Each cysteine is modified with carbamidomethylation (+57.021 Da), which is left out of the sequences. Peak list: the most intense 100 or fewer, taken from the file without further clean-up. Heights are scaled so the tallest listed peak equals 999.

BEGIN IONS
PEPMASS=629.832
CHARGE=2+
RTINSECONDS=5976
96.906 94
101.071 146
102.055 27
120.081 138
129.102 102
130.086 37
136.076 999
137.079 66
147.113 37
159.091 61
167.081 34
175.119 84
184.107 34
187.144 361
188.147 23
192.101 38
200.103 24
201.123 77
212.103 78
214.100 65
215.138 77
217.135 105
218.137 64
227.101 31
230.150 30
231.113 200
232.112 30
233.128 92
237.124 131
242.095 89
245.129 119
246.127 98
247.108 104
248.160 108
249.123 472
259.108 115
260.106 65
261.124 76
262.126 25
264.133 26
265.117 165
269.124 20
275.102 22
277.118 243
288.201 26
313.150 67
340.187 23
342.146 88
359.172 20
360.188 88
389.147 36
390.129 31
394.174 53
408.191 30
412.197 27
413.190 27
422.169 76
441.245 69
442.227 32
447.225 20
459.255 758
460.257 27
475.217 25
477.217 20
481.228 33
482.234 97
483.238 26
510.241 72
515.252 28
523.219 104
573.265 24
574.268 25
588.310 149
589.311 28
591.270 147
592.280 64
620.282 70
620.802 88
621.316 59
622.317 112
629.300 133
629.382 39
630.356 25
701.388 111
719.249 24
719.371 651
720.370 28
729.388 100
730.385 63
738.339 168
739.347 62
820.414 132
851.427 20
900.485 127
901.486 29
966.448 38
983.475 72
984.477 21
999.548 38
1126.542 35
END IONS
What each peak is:
  101.07 a1
  102.06 E immonium
  175.12 y1
  232.11 a2
  242.10 b2-H2O
  260.11 b2
  288.20 y2
  342.15 b3-NH3
  359.17 b3
  412.20 b4-H2O
  413.19 b4-NH3
  442.23 y8-NH3++
  588.31 y5
  589.31 y5 M+1
  621.32 p-NH3++
  701.39 y6
  900.49 y8
  901.49 y8 M+1
  999.55 y9
What it could be:
1. QMVAQLGENIR (90%)
Modified residues: none
Chemical formula: C52H91N17O17S
Matched intensity: 13%
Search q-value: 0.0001
Precursor neutral mass: 1257.649 Da
Stretches of unproven order: Q1-M2, A4-Q5, G7-N9
Likely interfering peptide: EFYTPYPNTK, 2+, precursor 630.30. Ions: y1 147.11, y2 248.16, b2 277.12, y4 459.26, y5 622.32, y6 719.37, y7 820.41, y8 983.48

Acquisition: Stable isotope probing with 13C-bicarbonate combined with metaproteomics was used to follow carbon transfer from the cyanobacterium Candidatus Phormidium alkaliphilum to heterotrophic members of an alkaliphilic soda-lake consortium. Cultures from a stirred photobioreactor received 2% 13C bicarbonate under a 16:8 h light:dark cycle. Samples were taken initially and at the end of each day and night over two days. Experimental condition: organism: cyanobacterial consortium (Candidatus Phormidium alkaliphilum with heterotrophic bacteria); material: cell pellet; treatment: 13C-bicarbonate (2% 13C); setting: stirred photobioreactor, 16:8 h light:dark. Proteins were proteolysed with trypsin. Mass spectrometer Q Exactive, fragmentation HCD.